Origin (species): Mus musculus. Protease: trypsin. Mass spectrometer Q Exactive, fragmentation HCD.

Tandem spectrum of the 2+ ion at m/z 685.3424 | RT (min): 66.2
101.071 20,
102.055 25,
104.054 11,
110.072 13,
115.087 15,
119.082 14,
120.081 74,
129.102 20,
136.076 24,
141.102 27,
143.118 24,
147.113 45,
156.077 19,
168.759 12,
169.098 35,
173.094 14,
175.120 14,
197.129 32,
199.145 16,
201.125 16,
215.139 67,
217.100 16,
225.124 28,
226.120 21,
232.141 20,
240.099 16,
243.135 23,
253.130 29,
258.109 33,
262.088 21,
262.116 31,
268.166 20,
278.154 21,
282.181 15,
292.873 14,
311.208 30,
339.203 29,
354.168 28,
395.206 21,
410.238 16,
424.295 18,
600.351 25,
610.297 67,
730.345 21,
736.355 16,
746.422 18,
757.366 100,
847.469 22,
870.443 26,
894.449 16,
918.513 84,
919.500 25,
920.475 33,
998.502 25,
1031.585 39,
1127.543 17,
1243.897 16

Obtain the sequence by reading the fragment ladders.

The precursor m/z of 685.3424 at charge 2+ translates to a neutral mass of 1368.670 Da.

y series | from C-terminus | start H2O + H+ (19.018):
y1 175.120: +156.102 = R
y2 232.141: +57.021 = G
y3 395.206: +163.065 = Y
y5 610.297: +215.091 = tentatively N + T, or Q + S, order unknown
y6 757.366: +147.069 = F
y7 870.443: +113.077 = L/I
y8 998.502: +128.059 = Q
y9 1127.543: +129.041 = E
Last y ion to whole peptide (MH+): 242.13 = tentatively E + L/I, or K + N, order unknown

The steps fix [242.13]EQLF[215.091]YGR, where a mass stands for residues that they leave open. Each L may be isoleucine.

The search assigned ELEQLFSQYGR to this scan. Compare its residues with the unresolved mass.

- EL: calculated 242.127, observed 242.13
- SQ: calculated 215.091, observed 215.091
The whole peptide comes to 1368.667 Da, against 1368.670 measured.

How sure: 99%
Interpreted peaks: 101.07 -> immonium Q | 102.06 -> a1 | 120.08 -> immonium F | 136.08 -> immonium Y | 175.12 -> y1 | 215.14 -> a2 | 225.12 -> b2-H2O | 232.14 -> y2 | 243.14 -> b2 | 354.17 -> b3-H2O | 395.21 -> y3 | 610.30 -> y5 | 757.37 -> y6 | 870.44 -> y7 | 998.50 -> y8 | 1127.54 -> y9
Likely also present: LGPALATGNVVVMK [z=2] - 147.11 -> y1 | 268.17 -> b3 | 278.15 -> y2 | 339.20 -> b4 | 746.42 -> y7 | 847.47 -> y8 | 918.51 -> y9